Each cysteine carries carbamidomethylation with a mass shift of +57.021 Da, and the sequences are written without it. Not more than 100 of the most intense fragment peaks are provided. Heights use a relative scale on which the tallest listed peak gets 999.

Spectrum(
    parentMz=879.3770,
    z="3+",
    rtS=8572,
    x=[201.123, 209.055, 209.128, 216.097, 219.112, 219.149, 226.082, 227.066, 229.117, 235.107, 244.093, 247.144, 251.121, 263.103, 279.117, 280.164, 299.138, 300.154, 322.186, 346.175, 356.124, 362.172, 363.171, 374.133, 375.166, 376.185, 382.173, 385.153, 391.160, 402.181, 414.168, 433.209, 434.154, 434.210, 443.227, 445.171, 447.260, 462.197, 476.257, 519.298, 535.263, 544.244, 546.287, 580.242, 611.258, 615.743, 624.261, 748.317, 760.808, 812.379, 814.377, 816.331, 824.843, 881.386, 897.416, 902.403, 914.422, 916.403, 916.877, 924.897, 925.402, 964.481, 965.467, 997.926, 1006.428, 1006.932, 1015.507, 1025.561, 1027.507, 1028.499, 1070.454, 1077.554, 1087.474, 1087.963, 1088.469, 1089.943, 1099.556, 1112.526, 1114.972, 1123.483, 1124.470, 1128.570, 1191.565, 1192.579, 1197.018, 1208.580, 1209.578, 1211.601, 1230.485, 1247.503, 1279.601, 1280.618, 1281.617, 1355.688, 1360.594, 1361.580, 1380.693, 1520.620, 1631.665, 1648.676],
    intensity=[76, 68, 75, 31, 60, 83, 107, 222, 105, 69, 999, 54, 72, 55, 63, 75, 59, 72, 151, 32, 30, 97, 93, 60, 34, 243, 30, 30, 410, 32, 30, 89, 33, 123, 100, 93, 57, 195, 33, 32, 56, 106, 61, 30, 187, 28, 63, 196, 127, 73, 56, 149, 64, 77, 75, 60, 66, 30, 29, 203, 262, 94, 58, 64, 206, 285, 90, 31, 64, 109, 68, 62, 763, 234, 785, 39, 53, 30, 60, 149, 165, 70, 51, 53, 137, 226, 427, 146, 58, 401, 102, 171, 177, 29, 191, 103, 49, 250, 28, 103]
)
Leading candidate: DQFAYYSLQCLCPNQHCEFR
Reliability: 99%
Modified residues: only the fixed ones; Calculated monoisotopic mass: 2635.1042 Da; Precursor error: +1.9 ppm; Matched intensity: 64%; Bond coverage: 14 of 19; Precursor neutral mass: 2635.109 Da; Residues the ladder does not order: D1-Q2, P13-Q15, C17-E18, F19-R20
Peak labels: 322.186 = y2, 611.258 = y4, 748.317 = y5, 1087.474 = y8, 544.244 = y8^2, 1247.503 = y9, 624.261 = y9^2, 1360.594 = y10, 1520.620 = y11, 760.808 = y11^2, 1648.676 = y12, 824.843 = y12^2, 881.386 = y13^2, 924.897 = y14^2, 1006.428 = y15^2, 1087.963 = y16^2, 1123.483 = y17^2, 1197.018 = y18^2, 244.093 = b2, 391.160 = b3, 462.197 = b4, 434.210 = y3-NH3, 1070.454 = y8-NH3, 1230.485 = y9-NH3, 615.743 = y9-NH3^2, 1631.665 = y12-NH3, 816.331 = y12-NH3^2, 997.926 = y15-NH3^2, 1114.972 = y17-NH3^2, 226.082 = b2-H2O, 227.066 = b2-NH3, 374.133 = b3-NH3, 445.171 = b4-NH3, 216.097 = a2, 363.171 = a3, 201.123 = internal-SL, 219.112 = internal-FA, 235.107 = internal-AY, 382.173 = internal-FAY, 402.181 = internal-LQC, 414.168 = internal-YYS, 434.154 = internal-CLC, 925.402 = y14^2 isotope, 1006.932 = y15^2 isotope, 1088.469 = y8 isotope

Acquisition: Origin (species): Homo sapiens. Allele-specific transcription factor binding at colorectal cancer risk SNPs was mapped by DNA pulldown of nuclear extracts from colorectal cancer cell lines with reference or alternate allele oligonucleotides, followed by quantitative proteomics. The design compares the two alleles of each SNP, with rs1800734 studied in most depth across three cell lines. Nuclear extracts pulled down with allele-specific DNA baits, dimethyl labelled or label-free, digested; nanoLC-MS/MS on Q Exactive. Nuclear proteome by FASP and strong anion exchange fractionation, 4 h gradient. The sample: strain: LoVo. Peptides were produced with trypsin as the protease. For these spectra the fragmentation method was HCD.